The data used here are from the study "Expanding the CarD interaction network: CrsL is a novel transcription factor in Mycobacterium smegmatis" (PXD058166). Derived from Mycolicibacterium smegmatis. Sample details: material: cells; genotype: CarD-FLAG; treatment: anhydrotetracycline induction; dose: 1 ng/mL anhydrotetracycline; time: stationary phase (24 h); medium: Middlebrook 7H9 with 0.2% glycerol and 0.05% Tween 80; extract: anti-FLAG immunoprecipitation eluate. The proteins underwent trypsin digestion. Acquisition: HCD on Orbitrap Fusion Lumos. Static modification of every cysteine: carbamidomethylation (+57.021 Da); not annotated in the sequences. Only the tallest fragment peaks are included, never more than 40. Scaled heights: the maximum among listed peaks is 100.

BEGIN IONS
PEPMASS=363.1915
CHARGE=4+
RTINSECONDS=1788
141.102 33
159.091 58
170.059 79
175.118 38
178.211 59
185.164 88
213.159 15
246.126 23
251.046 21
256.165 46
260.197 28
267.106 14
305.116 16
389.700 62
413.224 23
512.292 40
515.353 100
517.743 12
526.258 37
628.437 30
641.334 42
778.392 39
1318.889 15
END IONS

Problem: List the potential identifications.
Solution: LWVCLHEVTHR
Conf.: 99%
Also possible: none in contention

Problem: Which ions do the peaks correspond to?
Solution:
159.09  imm. W
175.12  y_1
389.70  y_6(2+)
413.22  y_3
512.29  y_4
517.74  y_8-NH3(2+)
526.26  y_8(2+)
641.33  y_5
778.39  y_6